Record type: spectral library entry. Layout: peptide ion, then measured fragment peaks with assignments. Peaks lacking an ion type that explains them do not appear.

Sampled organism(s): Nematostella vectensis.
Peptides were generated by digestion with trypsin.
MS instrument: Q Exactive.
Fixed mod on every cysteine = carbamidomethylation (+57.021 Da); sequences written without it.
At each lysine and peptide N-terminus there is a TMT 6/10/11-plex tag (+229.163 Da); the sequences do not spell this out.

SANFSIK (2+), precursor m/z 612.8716
120.081  42 "F immonium"
230.169  999 "intact tag"
289.206  92 "a1"
317.201  243 "b1"
360.243  70 "a2"
376.274  509 "y1"
388.238  146 "b2"
474.285  41 "a3"
489.358  141 "y2"
502.281  240 "b3"
576.389  238 "y3"
621.353  127 "a4"
649.348  167 "b4"
708.384  47 "a5"
718.372  42 "b5-H2O"
723.457  111 "y4"
736.380  324 "b5"
821.472  57 "a6"
831.452  54 "b6-H2O"
837.500  136 "y5"
849.463  159 "b6"
908.540  120 "y6"
Estimated confidence: secure

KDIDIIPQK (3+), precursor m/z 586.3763
226.118  19 "int. PQ"
230.169  132 "intact tag"
376.274  148 "y1"
487.307  19 "y2-NH3"
504.332  72 "y2"
584.358  22 "y3-NH3"
601.384  581 "y3"
702.452  200 "b2"
714.468  35 "y4"
815.536  23 "b3"
827.551  23 "y5"
930.562  999 "b4"
1015.651  43 "a5"
1043.646  330 "b5"
1128.734  59 "a6"
1156.729  143 "b6"
Estimated confidence: secure

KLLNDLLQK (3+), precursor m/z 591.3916
230.169  248 "intact tag"
294.216  92 "b1^2"
376.273  190 "y1"
487.304  45 "y2-NH3"
504.332  218 "y2"
587.424  36 "b1"
617.415  158 "y3"
672.513  87 "a2"
700.508  131 "b2"
730.498  126 "y4"
785.597  67 "a3"
813.592  112 "b3"
845.524  42 "y5"
899.640  25 "a4"
927.634  110 "b4"
959.565  60 "y6"
1042.660  999 "b5"
1127.747  35 "a6"
1155.744  222 "b6"
1268.825  118 "b7"
1396.881  50 "b8"
Estimated confidence: secure

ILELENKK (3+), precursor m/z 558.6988
230.169  999 "intact tag"
315.258  226 "a1"
343.253  363 "b1"
376.275  163 "y1"
456.337  122 "b2"
585.379  184 "b3"
698.463  66 "b4"
733.531  60 "y2"
827.504  76 "b5"
847.574  211 "y3"
976.617  80 "y4"
1089.701  208 "y5"
1218.742  148 "y6"
1331.825  414 "y7"
Estimated confidence: secure

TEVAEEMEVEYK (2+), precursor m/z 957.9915
230.169  999 "intact tag"
303.222  112 "a1"
331.217  232 "b1"
376.275  447 "y1"
432.265  140 "a2"
460.259  666 "b2"
531.333  122 "a3"
539.338  547 "y2"
559.328  409 "b3"
630.364  273 "b4"
668.380  334 "y3"
731.412  68 "a5"
759.406  310 "b5"
767.448  259 "y4"
888.448  388 "b6"
896.490  118 "y5"
1019.488  223 "b7"
1027.531  190 "y6"
1120.533  59 "a8"
1148.531  429 "b8"
1156.573  179 "y7"
1247.599  227 "b9"
1285.613  124 "y8"
1356.652  252 "y9"
1376.641  238 "b10"
1455.721  120 "y10"
1539.705  65 "b11"
1584.761  70 "y11"
Estimated confidence: secure